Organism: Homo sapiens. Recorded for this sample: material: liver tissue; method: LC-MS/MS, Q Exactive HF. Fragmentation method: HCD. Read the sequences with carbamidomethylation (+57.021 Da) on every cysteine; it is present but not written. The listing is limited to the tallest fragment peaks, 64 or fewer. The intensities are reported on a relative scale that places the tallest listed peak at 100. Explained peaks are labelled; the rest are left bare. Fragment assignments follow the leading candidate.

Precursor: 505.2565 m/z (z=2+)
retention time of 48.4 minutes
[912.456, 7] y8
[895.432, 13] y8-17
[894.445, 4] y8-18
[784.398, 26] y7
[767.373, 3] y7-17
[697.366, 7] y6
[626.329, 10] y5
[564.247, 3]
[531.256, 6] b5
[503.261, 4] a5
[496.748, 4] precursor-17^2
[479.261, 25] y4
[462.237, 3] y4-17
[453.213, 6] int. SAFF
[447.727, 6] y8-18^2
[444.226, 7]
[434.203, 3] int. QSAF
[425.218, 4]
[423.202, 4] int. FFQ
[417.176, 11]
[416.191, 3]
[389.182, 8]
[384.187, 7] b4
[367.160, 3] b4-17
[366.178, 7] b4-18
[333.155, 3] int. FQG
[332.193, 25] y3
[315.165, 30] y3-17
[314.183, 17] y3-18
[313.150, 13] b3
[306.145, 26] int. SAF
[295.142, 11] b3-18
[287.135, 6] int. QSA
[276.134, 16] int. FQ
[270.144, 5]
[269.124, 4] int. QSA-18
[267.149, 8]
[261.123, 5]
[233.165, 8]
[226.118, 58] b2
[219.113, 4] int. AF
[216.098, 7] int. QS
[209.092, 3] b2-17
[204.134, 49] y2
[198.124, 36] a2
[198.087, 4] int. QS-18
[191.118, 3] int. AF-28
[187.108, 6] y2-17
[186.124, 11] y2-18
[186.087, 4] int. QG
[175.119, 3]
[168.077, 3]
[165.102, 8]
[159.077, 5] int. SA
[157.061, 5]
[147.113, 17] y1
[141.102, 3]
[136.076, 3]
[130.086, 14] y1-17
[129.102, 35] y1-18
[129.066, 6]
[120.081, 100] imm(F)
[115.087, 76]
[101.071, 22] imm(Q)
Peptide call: PQSAFFQGK
Confidence in the match: 90%
Modifications: none
Elemental formula: C47H68N12O13
Calculated mass: 1008.5029 Da
Mass error: -4.4 ppm
From protein: Sterol carrier protein 2 (SCP2, P22307)
Residues: 514-522
Measured neutral mass: 1008.498 Da
Residues the ladder does not order: none